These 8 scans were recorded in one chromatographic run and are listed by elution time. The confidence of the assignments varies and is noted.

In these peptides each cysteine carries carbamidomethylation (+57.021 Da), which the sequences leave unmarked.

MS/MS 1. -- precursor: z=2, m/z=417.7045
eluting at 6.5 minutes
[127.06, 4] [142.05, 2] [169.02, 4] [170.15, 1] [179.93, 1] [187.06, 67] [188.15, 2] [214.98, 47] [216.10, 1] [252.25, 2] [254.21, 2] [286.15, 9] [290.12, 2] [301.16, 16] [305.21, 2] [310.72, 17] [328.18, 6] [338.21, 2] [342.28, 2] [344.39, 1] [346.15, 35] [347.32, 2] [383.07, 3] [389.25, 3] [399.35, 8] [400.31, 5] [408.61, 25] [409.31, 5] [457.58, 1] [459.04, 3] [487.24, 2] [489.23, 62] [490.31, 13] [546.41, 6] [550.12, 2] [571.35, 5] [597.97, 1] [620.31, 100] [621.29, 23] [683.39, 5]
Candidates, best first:
1. DVMPSTGK - 45%
Fragment ions: 489.23 y5, 620.31 y6, 310.72 y6^2, 214.98 b2, 346.15 b3, 328.18 b3-H2O, 187.06 a2, 408.61 precursor-H2O^2, 490.31 y5 13C, 621.29 y6 13C

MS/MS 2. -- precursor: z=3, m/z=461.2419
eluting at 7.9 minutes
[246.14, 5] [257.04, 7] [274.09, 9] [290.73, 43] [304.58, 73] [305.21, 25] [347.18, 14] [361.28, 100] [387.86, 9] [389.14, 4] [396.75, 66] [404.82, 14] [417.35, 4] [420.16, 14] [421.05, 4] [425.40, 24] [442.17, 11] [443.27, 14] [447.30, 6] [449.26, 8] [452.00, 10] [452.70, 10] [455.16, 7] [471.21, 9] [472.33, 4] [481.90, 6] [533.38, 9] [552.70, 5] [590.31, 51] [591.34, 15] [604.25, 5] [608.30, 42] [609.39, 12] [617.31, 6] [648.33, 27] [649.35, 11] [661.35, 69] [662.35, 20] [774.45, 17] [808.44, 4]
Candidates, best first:
1. RGQEHLAGIMNR - 99%
Mods: none
Precursor error: -0.4 ppm
Protein match: Uncharacterized protein (Tb11.18.0007, Q386T7)
Taxon: Trypanosoma brucei
Fragment ions: 420.16 y3, 533.38 y4, 590.31 y5, 661.35 y6, 774.45 y7, 471.21 b4, 608.30 b5, 361.28 b6^2, 396.75 b7^2, 425.40 b8^2, 481.90 b9^2, 447.30 y8-H2O^2, 443.27 a4, 304.58 y8^3 or b5^2, 387.86 y7^2 or b7-H2O^2, 421.05 y3 13C, 591.34 y5 13C, 609.39 b5 13C, 662.35 y6 13C

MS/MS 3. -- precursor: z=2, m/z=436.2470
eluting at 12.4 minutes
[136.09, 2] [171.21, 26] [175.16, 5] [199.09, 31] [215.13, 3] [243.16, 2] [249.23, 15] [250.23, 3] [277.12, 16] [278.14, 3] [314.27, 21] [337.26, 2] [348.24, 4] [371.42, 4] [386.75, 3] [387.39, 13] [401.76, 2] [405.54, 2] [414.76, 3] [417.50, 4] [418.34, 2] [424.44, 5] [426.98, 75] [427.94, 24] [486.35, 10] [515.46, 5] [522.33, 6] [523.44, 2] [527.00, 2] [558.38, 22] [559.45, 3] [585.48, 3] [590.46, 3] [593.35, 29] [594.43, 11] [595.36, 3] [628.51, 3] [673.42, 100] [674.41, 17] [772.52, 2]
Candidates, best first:
1. VVDPLNSK - 60%
Fragment ions: 348.24 y3, 558.38 y5, 673.42 y6, 337.26 y6^2, 772.52 y7, 386.75 y7^2, 199.09 b2, 314.27 b3, 171.21 a2, 426.98 precursor-H2O^2, 559.45 y5 13C, 674.41 y6 13C

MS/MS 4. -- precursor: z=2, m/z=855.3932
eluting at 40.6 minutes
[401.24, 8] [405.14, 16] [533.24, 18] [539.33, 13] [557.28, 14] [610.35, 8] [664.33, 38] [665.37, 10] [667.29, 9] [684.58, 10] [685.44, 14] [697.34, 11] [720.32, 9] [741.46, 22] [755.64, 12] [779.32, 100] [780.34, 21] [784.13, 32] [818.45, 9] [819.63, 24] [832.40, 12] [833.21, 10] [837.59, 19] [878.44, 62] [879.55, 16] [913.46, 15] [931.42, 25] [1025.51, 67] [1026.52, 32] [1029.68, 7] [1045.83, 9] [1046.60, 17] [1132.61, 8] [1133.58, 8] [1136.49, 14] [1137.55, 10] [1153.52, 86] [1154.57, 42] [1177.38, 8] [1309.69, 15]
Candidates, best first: unassigned

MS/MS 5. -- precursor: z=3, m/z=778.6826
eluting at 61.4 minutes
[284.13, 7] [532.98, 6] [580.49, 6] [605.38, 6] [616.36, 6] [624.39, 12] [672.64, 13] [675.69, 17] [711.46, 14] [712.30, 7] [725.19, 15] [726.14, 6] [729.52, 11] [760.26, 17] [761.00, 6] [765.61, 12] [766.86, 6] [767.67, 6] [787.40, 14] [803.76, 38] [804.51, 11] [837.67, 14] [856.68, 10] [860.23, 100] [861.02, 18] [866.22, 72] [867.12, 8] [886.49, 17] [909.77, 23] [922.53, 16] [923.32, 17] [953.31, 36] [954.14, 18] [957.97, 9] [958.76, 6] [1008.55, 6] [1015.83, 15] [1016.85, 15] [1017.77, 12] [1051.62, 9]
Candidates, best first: unassigned

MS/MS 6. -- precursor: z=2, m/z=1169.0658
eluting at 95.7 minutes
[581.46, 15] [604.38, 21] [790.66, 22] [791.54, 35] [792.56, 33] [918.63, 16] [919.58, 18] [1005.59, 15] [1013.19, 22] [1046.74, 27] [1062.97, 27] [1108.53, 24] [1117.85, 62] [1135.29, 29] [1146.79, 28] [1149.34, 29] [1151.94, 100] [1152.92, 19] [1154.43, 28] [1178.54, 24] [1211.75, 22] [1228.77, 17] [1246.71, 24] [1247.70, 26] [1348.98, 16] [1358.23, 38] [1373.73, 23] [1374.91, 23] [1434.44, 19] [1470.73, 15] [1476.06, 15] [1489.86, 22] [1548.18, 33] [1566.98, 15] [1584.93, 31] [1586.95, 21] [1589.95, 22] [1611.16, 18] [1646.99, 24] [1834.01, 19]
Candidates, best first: not identified

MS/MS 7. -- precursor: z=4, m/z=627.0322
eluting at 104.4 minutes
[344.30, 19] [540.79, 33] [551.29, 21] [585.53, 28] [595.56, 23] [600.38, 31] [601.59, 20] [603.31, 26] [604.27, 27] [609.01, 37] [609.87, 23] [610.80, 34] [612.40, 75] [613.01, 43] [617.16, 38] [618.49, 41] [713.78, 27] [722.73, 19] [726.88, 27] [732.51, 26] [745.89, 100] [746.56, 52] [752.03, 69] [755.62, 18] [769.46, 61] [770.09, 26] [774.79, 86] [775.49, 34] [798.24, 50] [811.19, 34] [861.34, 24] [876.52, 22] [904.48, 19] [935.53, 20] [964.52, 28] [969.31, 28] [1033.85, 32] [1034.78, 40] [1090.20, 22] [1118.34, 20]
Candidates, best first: none found

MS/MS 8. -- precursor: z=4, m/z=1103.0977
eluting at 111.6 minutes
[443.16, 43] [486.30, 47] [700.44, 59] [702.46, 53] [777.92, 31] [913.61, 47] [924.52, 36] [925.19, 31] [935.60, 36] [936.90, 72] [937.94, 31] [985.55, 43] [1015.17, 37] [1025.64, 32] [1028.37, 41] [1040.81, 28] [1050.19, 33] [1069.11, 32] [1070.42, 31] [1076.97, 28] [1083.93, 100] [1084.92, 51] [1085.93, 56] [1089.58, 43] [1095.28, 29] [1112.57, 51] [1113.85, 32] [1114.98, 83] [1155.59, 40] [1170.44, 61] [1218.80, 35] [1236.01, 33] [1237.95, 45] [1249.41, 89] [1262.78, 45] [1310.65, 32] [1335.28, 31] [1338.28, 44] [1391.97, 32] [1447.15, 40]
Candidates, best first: not identified

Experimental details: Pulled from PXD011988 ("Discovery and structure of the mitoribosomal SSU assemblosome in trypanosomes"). Species of origin: Trypanosoma brucei brucei TREU927. Sample details: strain: TREU927; material: affinity-purified mitoribosomal small subunit assembly intermediate. Proteins were digested with trypsin. Spectrometer: LTQ Orbitrap Elite. Fragments were measured at unit resolution, so match them within 0.5 m/z.